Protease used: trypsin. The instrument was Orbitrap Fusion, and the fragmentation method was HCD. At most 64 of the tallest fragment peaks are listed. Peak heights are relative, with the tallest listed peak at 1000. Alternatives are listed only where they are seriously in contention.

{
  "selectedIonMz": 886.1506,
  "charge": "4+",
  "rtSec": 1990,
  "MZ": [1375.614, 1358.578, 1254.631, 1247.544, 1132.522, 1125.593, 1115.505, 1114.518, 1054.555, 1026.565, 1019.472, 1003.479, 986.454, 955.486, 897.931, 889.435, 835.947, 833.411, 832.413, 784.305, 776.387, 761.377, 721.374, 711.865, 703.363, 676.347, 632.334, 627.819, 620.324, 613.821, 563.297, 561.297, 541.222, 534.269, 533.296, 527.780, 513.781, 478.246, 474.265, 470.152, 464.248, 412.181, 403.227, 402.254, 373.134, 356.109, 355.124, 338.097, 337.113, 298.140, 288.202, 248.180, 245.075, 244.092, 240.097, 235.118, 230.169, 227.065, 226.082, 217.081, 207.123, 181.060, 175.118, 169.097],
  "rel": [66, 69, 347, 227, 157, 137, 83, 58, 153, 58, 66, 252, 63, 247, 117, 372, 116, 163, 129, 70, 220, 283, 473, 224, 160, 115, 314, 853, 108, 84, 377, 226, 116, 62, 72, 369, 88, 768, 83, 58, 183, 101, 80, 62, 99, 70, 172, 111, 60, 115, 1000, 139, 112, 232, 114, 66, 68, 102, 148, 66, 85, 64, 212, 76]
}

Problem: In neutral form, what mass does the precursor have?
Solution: 3540.573 Da, the result of (m/z minus 1.00728) times 4.

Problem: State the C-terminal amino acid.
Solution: Arginine, symbol R.

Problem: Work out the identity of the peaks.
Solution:
int. PA 169.097
y1 175.118
int. PH-28 207.123
int. DE-28 217.081
int. EN-18 226.082
int. DE-18 227.065
intact tag 230.169
int. PH 235.118
int. EN 244.092
int. DE 245.075
y2 288.202
int. AEP 298.140
int. ENE-18 355.124
int. ENE 373.134
b2 402.254
y3 403.227
int. PAEN 412.181
y4 474.265
b7(2+) 478.246
b8(2+) 527.780
b3 533.296
int. PHVAE 534.269
int. PAENE 541.222
y5 561.297
b9(2+) 563.297
b4 620.324
b10(2+) 627.819
y6 632.334
b11(2+) 676.347
b5-18 703.363
b12(2+) 711.865
b5 721.374
y7 761.377
b13(2+) 776.387
y8 832.413
b14(2+) 833.411
y9 889.435
b15(2+) 897.931
b7 955.486
y10-17 986.454
y10 1003.479
b17(2+) 1019.472
a8 1026.565
b8 1054.555
y11-18 1114.518
y11-17 1115.505
b9 1125.593
y11 1132.522
y12 1247.544
b10 1254.631
y13-17 1358.578
y13 1375.614

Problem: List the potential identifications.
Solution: [TMT6plex]-TAMSTPHVAEPAENEQDEQDENGAEASADLR
Probability correct: 0.99

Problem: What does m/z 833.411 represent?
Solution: For m/z 833.411, the assignment is b14(2+): the first 14 residues (TAMSTPHVAEPAEN), charge 2+.

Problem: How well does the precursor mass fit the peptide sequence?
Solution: theoretical_mz=886.1510; error=-0.5 ppm.

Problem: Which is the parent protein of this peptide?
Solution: Moesin (MSN, P26038), residues 465 to 495.